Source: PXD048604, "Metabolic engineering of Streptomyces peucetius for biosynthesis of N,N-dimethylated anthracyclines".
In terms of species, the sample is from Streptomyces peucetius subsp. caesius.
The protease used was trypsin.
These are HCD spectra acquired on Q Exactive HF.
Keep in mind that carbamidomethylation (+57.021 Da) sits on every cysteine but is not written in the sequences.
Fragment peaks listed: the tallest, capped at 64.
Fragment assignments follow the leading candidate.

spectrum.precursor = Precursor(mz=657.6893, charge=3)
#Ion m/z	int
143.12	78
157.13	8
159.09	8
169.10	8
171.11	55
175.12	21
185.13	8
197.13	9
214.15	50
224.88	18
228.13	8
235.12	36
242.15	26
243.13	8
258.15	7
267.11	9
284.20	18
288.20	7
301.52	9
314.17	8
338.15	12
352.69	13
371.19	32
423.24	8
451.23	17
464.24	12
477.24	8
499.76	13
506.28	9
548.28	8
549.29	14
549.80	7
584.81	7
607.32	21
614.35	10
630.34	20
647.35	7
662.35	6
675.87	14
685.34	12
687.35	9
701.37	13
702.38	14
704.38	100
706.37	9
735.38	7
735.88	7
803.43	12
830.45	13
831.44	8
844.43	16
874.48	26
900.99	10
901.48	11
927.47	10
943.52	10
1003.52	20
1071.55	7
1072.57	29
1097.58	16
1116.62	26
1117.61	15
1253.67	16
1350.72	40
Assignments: 175.12 y1 +R, 506.28 y4 +LSM, 607.32 y5 +T, 704.38 y6 +P, 352.69 y6 2+, 803.43 y7 +V, 874.48 y8 +A, 1003.52 y9 +E, 1116.62 y10 +L, 1253.67 y11 +H, 1350.72 y12 +P, 675.87 y12 2+, 844.43 y15 2+ +AEH, 900.99 y16 2+ +L, 171.11 b2 +AV, 284.20 b3 +L, 1097.58 b10, 549.29 b10 2+, 584.81 b11 2+ +A, 687.35 y6-NH3, 549.80 y10-H2O 2+, 735.38 y13-H2O 2+, 735.88 y13-NH3 2+, 143.12 a2, 157.13 int LA-CO, 185.13 int LA, 197.13 int VP, 235.12 int HP, 243.13 int LE, 267.11 int EH, 314.17 int LAE, 338.15 int AEH, 451.23 int LAEH, 477.24 int PHLE, 548.28 int PHLEA, 647.35 int PHLEAV
Proposed peptide: AVLAEHPHLEAVPTLSMR
Estimated confidence: confident, 99%
Other possibilities: none
Theoretical neutral mass: 1970.0408 Da
Explained intensity: 64%
Bond coverage: 12 of 17